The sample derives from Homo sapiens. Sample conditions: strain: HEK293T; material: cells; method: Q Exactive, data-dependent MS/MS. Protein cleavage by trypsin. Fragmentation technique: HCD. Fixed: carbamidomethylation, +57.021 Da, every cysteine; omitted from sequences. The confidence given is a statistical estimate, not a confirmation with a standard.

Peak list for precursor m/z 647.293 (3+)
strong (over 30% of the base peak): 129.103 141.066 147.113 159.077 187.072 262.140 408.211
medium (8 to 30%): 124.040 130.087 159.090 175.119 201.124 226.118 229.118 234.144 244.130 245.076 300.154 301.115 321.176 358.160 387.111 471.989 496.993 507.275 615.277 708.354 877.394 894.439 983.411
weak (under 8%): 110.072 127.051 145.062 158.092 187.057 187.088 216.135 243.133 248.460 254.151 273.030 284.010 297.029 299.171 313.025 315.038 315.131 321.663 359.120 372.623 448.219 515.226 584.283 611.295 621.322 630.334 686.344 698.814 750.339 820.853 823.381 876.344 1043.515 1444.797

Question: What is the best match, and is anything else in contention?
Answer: GELDELGDKCDSNVSSSK [near certain]

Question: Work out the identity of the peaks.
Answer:
mz,ion
129.103,y1-H2O
130.087,y1-NH3
147.113,y1
159.077,a2
187.072,b2
201.124,internal LD-CO
216.135,y2-H2O
229.118,internal LD
234.144,y2
243.133,internal EL
244.130,internal DK
245.076,internal DE
300.154,b3
321.176,y3
358.160,internal ELD
408.211,y4
507.275,y5
621.322,y6
698.814,y13++
708.354,y7
820.853,y15++
823.381,y8
877.394,y16++
983.411,y9

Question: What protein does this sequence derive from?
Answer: ALX homeobox protein 1 (ALX1, Q15699), residues 114 to 131.

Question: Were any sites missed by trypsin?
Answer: 1: after K9.

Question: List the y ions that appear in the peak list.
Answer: y1, y2, y3, y4, y5, y6, y7, y8, y9, y13, y15 and y16.